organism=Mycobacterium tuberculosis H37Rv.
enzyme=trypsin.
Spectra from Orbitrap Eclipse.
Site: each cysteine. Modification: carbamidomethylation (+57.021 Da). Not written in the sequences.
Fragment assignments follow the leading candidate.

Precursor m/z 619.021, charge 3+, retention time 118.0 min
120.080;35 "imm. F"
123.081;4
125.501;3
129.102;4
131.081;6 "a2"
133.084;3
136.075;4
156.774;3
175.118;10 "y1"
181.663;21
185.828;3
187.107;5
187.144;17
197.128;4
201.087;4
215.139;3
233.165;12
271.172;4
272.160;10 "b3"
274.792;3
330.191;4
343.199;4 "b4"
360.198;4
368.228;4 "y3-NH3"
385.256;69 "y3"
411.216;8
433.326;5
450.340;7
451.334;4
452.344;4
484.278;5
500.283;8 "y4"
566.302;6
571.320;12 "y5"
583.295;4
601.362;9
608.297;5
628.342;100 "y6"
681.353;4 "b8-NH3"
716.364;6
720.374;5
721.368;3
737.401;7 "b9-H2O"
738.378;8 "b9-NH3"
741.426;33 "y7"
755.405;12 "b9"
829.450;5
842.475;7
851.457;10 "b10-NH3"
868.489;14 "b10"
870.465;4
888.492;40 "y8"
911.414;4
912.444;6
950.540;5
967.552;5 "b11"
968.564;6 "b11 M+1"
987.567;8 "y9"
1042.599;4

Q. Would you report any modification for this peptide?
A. The answer is no.

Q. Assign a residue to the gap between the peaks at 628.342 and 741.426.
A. Taking the difference yields 113.084, in agreement with leucine or isoleucine (L/I), residue mass 113.084.

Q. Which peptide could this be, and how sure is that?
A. SALANAGLGLVFLGADPLR
Assignment confidence: 0.99
Also possible: n/a

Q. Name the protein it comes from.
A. Glutamate--cysteine ligase EgtA (egtA, P9WPK7), residues 119 to 137.